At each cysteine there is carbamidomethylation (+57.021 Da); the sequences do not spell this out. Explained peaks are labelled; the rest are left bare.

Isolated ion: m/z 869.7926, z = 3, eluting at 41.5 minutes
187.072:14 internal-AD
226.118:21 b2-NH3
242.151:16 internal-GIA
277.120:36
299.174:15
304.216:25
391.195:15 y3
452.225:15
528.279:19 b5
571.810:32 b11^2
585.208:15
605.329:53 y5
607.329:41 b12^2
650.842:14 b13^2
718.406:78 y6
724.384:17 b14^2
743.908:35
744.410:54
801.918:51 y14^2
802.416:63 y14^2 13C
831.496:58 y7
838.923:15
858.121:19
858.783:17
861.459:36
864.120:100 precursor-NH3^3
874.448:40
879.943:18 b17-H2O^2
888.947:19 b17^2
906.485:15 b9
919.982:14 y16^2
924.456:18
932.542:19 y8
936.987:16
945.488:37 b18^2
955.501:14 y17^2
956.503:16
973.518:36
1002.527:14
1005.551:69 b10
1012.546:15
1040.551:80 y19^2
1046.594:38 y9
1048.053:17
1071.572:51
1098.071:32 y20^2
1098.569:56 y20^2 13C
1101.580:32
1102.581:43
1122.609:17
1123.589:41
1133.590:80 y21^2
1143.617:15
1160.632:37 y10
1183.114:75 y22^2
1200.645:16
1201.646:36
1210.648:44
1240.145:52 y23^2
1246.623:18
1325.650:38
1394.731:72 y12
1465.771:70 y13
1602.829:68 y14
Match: KNVADGIAHVHASFNNTIITITDR - almost certain
Chemical formula: C113H183N35O36
Calculated mass: 2606.3565 Da
Share of listed intensity explained: 65%
Bond coverage: 19 of 23
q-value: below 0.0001
Protein match: Small ribosomal subunit protein uS11 (rpsK, Q0K643)
Taxon: Cupriavidus necator
Neutral mass: 2606.356 Da
Order not shown by the fragments: G6-I7, T20-I21, T22-R24

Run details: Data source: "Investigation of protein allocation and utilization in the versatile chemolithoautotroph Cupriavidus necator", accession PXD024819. Species of origin: Cupriavidus necator H16. The protein sample was treated with trypsin for digestion. These are HCD spectra acquired on Q Exactive HF.